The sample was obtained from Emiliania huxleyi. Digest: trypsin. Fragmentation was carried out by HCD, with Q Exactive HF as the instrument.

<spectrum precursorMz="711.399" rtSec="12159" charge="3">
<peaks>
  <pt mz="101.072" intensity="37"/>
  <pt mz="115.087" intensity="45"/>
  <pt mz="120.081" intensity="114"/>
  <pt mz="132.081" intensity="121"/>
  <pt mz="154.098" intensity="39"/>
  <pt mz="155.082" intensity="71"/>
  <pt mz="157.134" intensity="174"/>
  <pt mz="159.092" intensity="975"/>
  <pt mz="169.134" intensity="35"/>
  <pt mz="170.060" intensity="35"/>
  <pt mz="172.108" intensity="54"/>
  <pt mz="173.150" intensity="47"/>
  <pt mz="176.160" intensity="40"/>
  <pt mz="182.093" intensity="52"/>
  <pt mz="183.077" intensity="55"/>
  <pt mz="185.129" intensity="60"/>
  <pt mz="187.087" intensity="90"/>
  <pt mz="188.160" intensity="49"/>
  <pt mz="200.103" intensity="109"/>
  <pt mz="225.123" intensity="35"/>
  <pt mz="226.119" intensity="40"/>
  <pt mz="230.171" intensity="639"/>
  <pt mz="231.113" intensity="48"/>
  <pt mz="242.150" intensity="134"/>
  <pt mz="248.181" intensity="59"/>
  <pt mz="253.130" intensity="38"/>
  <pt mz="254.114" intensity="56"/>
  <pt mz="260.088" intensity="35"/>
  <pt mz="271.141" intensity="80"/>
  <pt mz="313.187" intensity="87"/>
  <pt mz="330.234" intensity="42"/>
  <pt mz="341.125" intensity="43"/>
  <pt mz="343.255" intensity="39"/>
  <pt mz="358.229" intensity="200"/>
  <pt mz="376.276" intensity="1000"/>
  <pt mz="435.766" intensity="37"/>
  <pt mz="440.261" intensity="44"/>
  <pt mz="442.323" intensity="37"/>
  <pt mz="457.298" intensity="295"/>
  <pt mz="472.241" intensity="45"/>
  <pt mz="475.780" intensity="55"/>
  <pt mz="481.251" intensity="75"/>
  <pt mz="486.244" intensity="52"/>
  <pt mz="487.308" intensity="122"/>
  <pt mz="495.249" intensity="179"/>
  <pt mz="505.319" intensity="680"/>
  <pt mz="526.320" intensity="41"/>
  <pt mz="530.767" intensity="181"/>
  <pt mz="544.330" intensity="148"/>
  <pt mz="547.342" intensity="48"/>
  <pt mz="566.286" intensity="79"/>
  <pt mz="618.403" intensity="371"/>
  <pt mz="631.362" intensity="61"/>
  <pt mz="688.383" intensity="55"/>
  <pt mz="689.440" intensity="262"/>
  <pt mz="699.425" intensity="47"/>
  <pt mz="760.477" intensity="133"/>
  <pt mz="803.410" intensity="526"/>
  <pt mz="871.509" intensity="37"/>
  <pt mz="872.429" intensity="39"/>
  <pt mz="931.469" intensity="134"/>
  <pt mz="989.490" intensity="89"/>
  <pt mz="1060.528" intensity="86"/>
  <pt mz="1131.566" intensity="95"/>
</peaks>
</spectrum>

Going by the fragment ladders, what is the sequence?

At charge 3+, a precursor m/z of 711.399 gives a neutral mass of 2131.175 Da.

Reading from the C-terminal end, the y series starts at water plus a proton (19.018):
y1 376.276: +357.258 = K(+229.16)
y2 505.319: +129.043 = E
y3 618.403: +113.084 = L/I
y4 689.440: +71.037 = A
y5 760.477: +71.037 = A
Subtracting the last y ion from MH+: 1371.71 = an unread stretch

b-ion series, N-terminus onward, starting at 1.007 (a proton):
b1 358.229: +357.222 = Q with the terminal +229.16
b2 457.298: +99.069 = V
b3 544.330: +87.032 = S
b4 631.362: +87.032 = S
b5 688.383: +57.021 = G
b6 803.410: +115.027 = D
b7 989.490: +186.080 = W
b8 1060.528: +71.038 = A
b9 1131.566: +71.038 = A

Between the cleavages of b 1131.566 and y 760.477, by the precursor mass: 241.15 = a mass that would fit L/I + Q

From these steps alone: (tmt)-QVSSGDWAA<gap 241.15>AALEK(tmt). L is written for L/I.

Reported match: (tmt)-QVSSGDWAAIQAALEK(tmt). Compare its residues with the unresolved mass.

241.15: IQ, 241.143 by calculation
Peptide mass: 2131.168 Da (calculated).

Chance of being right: 99%
Fragment matches: y1 376.28 | y2 505.32 | y3 618.40 | y4 689.44 | y5 760.48 | b1 358.23 | b2 457.30 | b3 544.33 | b4 631.36 | b5 688.38 | b6 803.41 | b7 989.49 | b8 1060.53 | b9 1131.57 | y2-H2O 487.31 | y6-NH3 871.51 | y6-H2O^2 435.77 | b3-H2O 526.32 | a1 330.23 | int. AI-CO 157.13 | int. QA-CO 172.11 | int. AI 185.13 | int. QA 200.10 | int. IQ 242.15 | int. SGD 260.09 | int. QAA 271.14 | int. AIQ 313.19 | immonium Q 101.07 | immonium W 159.09 | cleaved tag 230.17